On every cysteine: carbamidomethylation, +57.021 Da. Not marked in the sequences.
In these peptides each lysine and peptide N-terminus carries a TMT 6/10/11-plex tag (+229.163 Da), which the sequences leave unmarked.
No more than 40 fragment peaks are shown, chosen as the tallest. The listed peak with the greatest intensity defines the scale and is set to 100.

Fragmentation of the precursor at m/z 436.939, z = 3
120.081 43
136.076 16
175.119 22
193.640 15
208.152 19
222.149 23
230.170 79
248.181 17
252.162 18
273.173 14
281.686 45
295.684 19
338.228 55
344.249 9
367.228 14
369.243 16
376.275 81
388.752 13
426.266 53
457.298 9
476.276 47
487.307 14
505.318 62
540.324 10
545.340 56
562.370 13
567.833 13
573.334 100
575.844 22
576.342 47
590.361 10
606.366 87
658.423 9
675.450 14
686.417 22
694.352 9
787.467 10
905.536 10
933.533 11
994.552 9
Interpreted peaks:
mz,ion
573.334,b3-NH3
606.366,y3
376.275,y1
230.170,cleaved tag
505.318,y2
426.266,b2-NH3
120.081,imm F
222.149,b2 2+
686.417,b4-NH3
295.684,b3 2+
193.640,b1 2+
487.307,y2-H2O
562.370,a3
933.533,b6
590.361,b3
787.467,b5-NH3
905.536,y6-H2O
Peptide: RGFITEK 0.99
Calculated monoisotopic mass: 1307.7967 Da; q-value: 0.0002; From protein: Sulfotransferase 1B1 (SULT1B1, O43704); Location: 72-78; Taxon: Homo sapiens; Precursor neutral mass: 1307.795 Da; Residues whose order the peaks leave open: none

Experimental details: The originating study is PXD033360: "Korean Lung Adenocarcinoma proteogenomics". The sample originates from Homo sapiens. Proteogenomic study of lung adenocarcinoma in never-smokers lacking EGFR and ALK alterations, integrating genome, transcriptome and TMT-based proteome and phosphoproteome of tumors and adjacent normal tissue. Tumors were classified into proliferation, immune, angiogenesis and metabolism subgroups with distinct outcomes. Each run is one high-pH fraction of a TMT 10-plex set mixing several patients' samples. Digest: trypsin. Note that the data were acquired on Q Exactive with HCD fragmentation.